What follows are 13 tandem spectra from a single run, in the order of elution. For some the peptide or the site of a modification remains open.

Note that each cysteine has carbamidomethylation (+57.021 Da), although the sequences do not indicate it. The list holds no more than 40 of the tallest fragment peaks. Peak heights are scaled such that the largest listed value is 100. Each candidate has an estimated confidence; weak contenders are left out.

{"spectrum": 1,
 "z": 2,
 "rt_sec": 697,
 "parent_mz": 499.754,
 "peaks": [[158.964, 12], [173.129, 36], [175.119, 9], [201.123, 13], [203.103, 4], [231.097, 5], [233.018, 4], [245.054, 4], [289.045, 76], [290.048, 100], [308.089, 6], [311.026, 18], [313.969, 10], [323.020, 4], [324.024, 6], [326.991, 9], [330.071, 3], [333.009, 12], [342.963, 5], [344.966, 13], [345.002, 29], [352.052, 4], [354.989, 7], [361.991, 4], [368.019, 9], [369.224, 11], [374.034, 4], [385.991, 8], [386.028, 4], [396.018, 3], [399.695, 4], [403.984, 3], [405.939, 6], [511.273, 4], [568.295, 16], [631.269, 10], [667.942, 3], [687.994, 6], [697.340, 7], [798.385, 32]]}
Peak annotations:
m/z 173.129: a2
m/z 175.119: y1
m/z 201.123: b2
m/z 399.695: y8++
m/z 511.273: y5
m/z 568.295: y6
m/z 697.340: y7
m/z 798.385: y8
Interpretation: TVTEGGAAHR
ID confidence: near certain
Competing matches: -
PTMs: none | Precursor neutral mass: 997.493 Da

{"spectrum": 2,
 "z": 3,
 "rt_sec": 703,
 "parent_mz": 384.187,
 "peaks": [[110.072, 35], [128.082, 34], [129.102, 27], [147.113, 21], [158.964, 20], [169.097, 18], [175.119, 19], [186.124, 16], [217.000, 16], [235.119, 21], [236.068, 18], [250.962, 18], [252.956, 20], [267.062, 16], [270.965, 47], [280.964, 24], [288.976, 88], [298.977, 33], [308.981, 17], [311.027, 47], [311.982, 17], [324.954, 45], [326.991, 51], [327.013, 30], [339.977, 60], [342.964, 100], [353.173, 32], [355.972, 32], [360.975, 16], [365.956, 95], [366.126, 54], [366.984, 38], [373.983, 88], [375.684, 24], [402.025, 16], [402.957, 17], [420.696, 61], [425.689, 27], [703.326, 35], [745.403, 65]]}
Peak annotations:
m/z 110.072: imm. H
m/z 129.102: y1-H2O
m/z 147.113: y1
m/z 186.124: a2
m/z 420.696: y8++
m/z 703.326: y7
Interpretation: VNPHGSGPEEK
ID confidence: very likely
Competing matches: -
PTMs: none | Precursor neutral mass: 1149.539 Da

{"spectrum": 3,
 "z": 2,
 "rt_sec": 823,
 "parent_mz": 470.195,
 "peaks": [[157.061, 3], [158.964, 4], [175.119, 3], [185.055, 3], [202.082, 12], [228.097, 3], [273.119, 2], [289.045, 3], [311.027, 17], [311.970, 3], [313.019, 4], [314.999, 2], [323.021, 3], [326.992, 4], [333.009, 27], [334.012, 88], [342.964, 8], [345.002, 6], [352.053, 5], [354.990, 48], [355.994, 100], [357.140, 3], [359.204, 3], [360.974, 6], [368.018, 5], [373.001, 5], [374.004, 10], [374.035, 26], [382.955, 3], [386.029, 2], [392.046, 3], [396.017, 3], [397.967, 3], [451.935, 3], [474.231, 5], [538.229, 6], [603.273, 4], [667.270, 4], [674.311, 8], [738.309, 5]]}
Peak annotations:
m/z 175.119: y1
m/z 185.055: b2-NH3
m/z 202.082: b2
m/z 273.119: b3
m/z 359.204: y3-CH4SO
m/z 474.231: y4-CH4SO
m/z 538.229: y4
m/z 603.273: y5-CH4SO
m/z 667.270: y5
m/z 674.311: y6-CH4SO
m/z 738.309: y6
Interpretation: SNAEDTM(ox)R
ID confidence: very likely
Competing matches: -
PTMs: oxidation on M7 | Precursor neutral mass: 938.375 Da

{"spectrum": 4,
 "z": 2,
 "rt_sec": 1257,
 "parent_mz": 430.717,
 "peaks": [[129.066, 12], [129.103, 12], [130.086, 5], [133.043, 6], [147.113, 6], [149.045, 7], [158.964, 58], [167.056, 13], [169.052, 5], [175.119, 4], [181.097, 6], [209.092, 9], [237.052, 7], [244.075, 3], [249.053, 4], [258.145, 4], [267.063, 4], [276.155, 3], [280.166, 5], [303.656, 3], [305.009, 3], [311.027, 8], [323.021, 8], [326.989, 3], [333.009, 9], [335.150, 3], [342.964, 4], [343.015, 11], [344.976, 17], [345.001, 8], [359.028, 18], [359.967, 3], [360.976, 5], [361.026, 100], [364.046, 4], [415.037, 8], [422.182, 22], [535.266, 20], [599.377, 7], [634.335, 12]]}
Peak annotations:
m/z 133.043: imm. C(cam)
m/z 175.119: y1
m/z 209.092: b2-H2O
m/z 335.150: y2
m/z 422.182: y3
m/z 535.266: y4
m/z 634.335: y5
Interpretation: EPVLSCR
ID confidence: near certain
Competing matches: -
PTMs: only the fixed ones | Precursor neutral mass: 859.419 Da

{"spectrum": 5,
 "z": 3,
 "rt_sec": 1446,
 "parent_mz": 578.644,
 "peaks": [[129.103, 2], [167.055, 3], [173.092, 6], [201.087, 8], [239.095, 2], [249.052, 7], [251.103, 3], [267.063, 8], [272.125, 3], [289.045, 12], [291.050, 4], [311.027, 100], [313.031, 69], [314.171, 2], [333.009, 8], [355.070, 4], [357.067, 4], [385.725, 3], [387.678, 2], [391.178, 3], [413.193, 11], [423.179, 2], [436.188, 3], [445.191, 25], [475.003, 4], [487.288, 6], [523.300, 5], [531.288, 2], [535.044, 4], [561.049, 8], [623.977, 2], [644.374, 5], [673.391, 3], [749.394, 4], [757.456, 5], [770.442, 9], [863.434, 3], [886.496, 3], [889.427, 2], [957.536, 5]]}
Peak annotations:
m/z 129.103: y1-H2O
m/z 385.725: y8++
m/z 487.288: y5
m/z 523.300: b5
m/z 673.391: y7
m/z 749.394: b7
m/z 770.442: y8
m/z 863.434: b8
Interpretation: RPPTAPENTPSVPSGVK
ID confidence: very likely
Competing matches: -
PTMs: none | Precursor neutral mass: 1732.910 Da
Further peaks fit a co-eluting peptide: AEAELLQQQK/2 at m/z 579.31, with b2 201.087, b3 272.125, y4 531.288, y5 644.374, y6 757.456, y7 886.496, y8 957.536

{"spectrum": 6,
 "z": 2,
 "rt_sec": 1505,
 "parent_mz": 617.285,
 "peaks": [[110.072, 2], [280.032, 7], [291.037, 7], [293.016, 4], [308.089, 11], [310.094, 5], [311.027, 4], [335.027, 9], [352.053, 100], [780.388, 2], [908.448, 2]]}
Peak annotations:
m/z 110.072: imm. H
m/z 780.388: y6
m/z 908.448: y7
Interpretation: GMHQSIEEFR
ID confidence: toss-up
Competing matches: -
Precursor neutral mass: 1232.555 Da

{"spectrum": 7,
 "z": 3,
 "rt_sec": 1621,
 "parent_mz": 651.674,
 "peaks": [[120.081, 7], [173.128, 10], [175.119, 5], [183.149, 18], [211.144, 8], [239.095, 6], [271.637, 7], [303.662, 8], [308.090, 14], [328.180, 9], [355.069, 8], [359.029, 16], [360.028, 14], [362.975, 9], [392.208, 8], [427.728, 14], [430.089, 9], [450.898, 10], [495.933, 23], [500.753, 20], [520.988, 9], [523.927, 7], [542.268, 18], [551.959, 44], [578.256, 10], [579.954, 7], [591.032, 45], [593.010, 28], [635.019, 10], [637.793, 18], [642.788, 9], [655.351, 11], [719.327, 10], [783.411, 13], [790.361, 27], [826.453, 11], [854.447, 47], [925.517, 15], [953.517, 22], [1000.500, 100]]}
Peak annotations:
m/z 175.119: y1
m/z 183.149: int(PI-CO)
m/z 211.144: int(PI)
m/z 271.637: b4++
m/z 328.180: b5++
m/z 392.208: b6++
m/z 427.728: b7++
m/z 500.753: y9++
m/z 542.268: b4
m/z 655.351: b5
m/z 719.327: y6
m/z 783.411: b6
m/z 790.361: y7
m/z 826.453: a7
m/z 854.447: b7
m/z 925.517: a8
m/z 953.517: b8
m/z 1000.500: y9
Interpretation: RQEQIQAVPIANCQAAR
ID confidence: near certain
Competing matches: -
PTMs: only the fixed ones | Precursor neutral mass: 1952.000 Da

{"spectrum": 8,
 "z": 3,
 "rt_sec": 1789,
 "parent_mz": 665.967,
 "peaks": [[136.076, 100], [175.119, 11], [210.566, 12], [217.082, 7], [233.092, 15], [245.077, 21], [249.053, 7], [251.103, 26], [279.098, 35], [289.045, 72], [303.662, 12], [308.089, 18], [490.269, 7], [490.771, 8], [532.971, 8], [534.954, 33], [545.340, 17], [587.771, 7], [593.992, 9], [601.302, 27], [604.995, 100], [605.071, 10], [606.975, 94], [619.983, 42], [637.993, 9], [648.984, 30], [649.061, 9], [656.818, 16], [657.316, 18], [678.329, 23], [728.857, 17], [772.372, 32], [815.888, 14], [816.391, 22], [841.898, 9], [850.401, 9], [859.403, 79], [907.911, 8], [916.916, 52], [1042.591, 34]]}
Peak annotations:
m/z 136.076: imm. Y
m/z 175.119: y1
m/z 251.103: a2
m/z 279.098: b2
m/z 490.269: y8++
m/z 490.771: y8++ iso1
m/z 545.340: y5
m/z 678.329: y12++
m/z 728.857: y13++
m/z 772.372: y14++
m/z 815.888: y15++
m/z 816.391: y15++ iso1
m/z 850.401: y16-H2O++
m/z 859.403: y16++
m/z 907.911: y17-H2O++
m/z 916.916: y17++
Interpretation: YDSSSTSSSDRYDSLLGR
ID confidence: near certain
Competing matches: -
PTMs: none | Precursor neutral mass: 1994.879 Da

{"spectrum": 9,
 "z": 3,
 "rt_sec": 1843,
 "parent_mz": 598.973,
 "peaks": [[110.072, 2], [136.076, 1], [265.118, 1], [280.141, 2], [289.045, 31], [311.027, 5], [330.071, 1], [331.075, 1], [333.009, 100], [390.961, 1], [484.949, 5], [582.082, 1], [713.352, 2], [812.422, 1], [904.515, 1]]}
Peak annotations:
m/z 110.072: imm. H
m/z 280.141: b3
m/z 713.352: y5
m/z 812.422: y6
Interpretation: AAHIFNESLVCHQIR
ID confidence: toss-up
Competing matches: -
Precursor neutral mass: 1793.897 Da

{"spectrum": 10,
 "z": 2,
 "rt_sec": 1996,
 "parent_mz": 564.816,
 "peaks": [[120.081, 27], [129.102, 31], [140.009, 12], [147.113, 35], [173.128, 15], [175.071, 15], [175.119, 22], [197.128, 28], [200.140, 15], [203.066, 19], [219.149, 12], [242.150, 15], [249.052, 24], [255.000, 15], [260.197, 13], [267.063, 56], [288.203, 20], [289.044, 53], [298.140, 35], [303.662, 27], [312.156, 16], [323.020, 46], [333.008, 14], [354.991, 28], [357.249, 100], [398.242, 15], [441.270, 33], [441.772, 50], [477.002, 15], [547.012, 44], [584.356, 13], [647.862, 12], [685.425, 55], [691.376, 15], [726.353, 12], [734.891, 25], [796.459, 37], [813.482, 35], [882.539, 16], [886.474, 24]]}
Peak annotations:
m/z 129.102: y1-H2O
m/z 147.113: y1
m/z 175.071: a2
m/z 203.066: b2
m/z 260.197: y2
m/z 298.140: b3-H2O
m/z 357.249: y3
m/z 398.242: y7-H2O++
m/z 685.425: y6
m/z 796.459: y7-NH3
m/z 813.482: y7
Interpretation: DSLQSLQPLK
ID confidence: near certain
Competing matches: -
PTMs: none | Precursor neutral mass: 1127.617 Da

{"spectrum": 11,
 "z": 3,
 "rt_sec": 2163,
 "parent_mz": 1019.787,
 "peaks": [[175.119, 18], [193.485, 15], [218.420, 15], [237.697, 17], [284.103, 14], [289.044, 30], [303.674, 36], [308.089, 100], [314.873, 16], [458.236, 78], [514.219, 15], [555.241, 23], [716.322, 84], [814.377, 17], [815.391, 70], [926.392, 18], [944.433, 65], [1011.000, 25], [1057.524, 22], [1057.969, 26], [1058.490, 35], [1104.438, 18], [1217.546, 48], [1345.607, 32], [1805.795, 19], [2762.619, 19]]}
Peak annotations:
m/z 175.119: y1
m/z 284.103: b2-NH3
m/z 458.236: y4
m/z 555.241: int(PGGVED)
m/z 716.322: y6
m/z 815.391: y7
m/z 926.392: b8-NH3
m/z 944.433: y8
m/z 1057.524: y9
m/z 1057.969: y19++
m/z 1217.546: y10
m/z 1345.607: y11
Interpretation: WNPETVESPGGVEDSQQCLEVEEGPER
ID confidence: very likely
Competing matches: -
PTMs: only the fixed ones | Precursor neutral mass: 3056.339 Da

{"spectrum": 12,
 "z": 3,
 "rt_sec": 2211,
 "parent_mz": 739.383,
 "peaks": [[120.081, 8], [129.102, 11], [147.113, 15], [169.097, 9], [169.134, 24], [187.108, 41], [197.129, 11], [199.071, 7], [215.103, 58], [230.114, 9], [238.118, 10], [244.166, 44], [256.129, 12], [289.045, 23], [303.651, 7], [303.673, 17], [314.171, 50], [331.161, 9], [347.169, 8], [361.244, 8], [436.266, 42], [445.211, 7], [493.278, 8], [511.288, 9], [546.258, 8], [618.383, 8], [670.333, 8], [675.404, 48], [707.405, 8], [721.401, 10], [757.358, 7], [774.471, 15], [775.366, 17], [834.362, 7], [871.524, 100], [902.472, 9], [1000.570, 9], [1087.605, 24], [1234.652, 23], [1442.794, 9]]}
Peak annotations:
m/z 129.102: y1-H2O
m/z 147.113: y1
m/z 169.097: int(PA)
m/z 169.134: int(PV-CO)
m/z 187.108: a2
m/z 197.129: int(PV)
m/z 215.103: b2
m/z 230.114: int(TQ)
m/z 238.118: int(PAS-H2O)
m/z 256.129: int(PAS)
m/z 314.171: b3
m/z 331.161: int(TQT)
m/z 361.244: y3
m/z 436.266: y9++
m/z 445.211: b4
m/z 511.288: int(PVGGTV)
m/z 546.258: b5
m/z 618.383: y6
m/z 675.404: y7
m/z 721.401: y15++
m/z 757.358: b7-H2O
m/z 774.471: y8
m/z 775.366: b7
m/z 871.524: y9
m/z 1000.570: y10
m/z 1087.605: y11
Interpretation: DVVMTQTPASVSEPVGGTVTIK
ID confidence: near certain
Competing matches: -
PTMs: none | Precursor neutral mass: 2215.127 Da

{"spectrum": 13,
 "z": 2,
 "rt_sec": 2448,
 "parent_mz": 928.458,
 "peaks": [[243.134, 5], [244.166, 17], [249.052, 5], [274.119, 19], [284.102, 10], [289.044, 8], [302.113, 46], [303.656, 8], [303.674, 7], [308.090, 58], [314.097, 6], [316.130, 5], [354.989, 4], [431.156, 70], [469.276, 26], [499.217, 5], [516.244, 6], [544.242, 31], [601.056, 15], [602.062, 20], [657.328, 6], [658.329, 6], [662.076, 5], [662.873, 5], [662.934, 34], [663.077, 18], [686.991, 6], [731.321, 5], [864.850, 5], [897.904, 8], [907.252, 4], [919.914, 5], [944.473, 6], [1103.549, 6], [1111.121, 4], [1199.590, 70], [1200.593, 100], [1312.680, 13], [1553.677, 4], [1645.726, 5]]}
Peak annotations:
m/z 243.134: int(EL)
m/z 244.166: y2
m/z 274.119: a2
m/z 284.102: b2-H2O
m/z 302.113: b2
m/z 316.130: int(WE)
m/z 431.156: b3
m/z 469.276: y4
m/z 516.244: a4
m/z 544.242: b4
m/z 657.328: b5
m/z 944.473: y9
m/z 1199.590: y12
m/z 1200.593: y12 iso1
m/z 1312.680: y13
Interpretation: DWELLPSASTSAEPQPK
ID confidence: very likely
Competing matches: -
PTMs: none | Precursor neutral mass: 1854.901 Da

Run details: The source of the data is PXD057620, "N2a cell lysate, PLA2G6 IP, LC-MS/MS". The sample is from Mus musculus. N2a lysate (1% NP-40) immunoprecipitated with anti-PLA2G6 or IgG on protein G beads; in-gel trypsin digestion; EASY nLC-1200 with 60 min gradient; Q Exactive HF-X, DDA top-20 HCD; Proteome Discoverer search. Experimental condition: strain: N2a; material: cell lysate; treatment: PLA2G6 antibody pull-down; medium: DMEM with 10% fetal bovine serum; extract: co-immunoprecipitation, in-gel trypsin digest. Digestion of the proteins employed trypsin. Which fragmentation method? HCD.